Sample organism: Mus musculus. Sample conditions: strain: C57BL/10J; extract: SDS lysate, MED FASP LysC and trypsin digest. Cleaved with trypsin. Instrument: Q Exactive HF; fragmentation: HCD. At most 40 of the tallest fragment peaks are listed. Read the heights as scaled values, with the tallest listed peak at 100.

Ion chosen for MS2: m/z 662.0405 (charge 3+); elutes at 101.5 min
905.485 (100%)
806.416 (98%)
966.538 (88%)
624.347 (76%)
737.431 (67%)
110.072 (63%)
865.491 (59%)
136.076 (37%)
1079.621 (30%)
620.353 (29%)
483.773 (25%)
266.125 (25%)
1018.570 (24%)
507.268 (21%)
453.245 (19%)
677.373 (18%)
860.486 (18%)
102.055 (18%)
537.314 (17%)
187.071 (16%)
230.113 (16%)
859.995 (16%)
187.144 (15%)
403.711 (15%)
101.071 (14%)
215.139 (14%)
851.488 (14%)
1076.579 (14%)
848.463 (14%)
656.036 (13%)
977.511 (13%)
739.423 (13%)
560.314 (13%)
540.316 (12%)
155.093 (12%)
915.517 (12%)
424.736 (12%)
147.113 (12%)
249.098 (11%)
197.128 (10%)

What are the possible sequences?
HQQLLGEVLTQLSSRFK
Posterior probability: 99%
Competing matches: none found

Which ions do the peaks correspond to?
905.485 b8; 806.416 b7; 966.538 y8; 624.347 y5; 737.431 y6; 110.072 immonium H; 865.491 y7; 1079.621 y9; 620.353 b5; 483.773 y8 2+; 266.125 b2; 1018.570 b9; 507.268 b4; 453.245 b8 2+; 677.373 b6; 102.055 immonium E; 537.314 y4; 187.071 internal GE; 230.113 internal TQ; 859.995 y15 2+; 187.144 internal LT-CO; 403.711 b7 2+; 101.071 immonium Q; 215.139 internal LT; 851.488 y15-NH3 2+; 848.463 y7-NH3; 656.036 prec-H2O 3+; 739.423 y13 2+; 560.314 b10 2+; 540.316 y9 2+; 915.517 y16-NH3 2+; 424.736 y7-NH3 2+; 147.113 y1; 249.098 b2-NH3; 197.128 internal LT-H2O

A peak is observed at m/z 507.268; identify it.
That peak, m/z 507.268, is b4: the first 4 residues (HQQL), charge 1+.

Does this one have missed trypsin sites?
Count: 1. Location: after R15.

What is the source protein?
Cullin-1 (Cul1, Q9WTX6), residues 727 to 743.

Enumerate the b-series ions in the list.
b2, b4, b5, b6, b7, b8, b9 and b10.